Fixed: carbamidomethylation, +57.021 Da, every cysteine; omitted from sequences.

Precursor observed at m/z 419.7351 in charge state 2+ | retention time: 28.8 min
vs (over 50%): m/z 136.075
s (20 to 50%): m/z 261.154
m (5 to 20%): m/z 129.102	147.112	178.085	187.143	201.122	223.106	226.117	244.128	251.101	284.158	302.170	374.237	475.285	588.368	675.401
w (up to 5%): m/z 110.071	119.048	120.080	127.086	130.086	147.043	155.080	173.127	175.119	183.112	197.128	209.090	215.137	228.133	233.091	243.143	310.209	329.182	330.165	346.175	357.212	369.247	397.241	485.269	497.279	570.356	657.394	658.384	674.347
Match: YSLTINK
Estimated confidence: firm, 99%
Mods: none | Precursor error: -4.7 ppm | Explained intensity: 86% | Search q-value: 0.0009 | Measured neutral mass: 837.456 Da
Labelled peaks:
  129.102 y1-H2O
  130.086 y1-NH3
  136.075 imm Y
  147.112 y1
  173.127 SL-CO internal
  183.112 SL-H2O internal
  187.143 LT-CO internal
  197.128 LT-H2O internal
  201.122 SL internal
  215.137 LT internal
  223.106 a2
  228.133 IN internal
  233.091 b2-H2O
  243.143 y2-H2O
  244.128 y2-NH3
  251.101 b2
  261.154 y2
  284.158 SLT-H2O internal
  302.170 SLT internal
  329.182 TIN internal
  346.175 b3-H2O
  357.212 y3-NH3
  374.237 y3
  475.285 y4
  570.356 y5-H2O
  588.368 y5
  657.394 y6-H2O
  674.347 b6-H2O
  675.401 y6

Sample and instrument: The protease used was trypsin. Spectra were recorded on Orbitrap Exploris 480 using HCD fragmentation.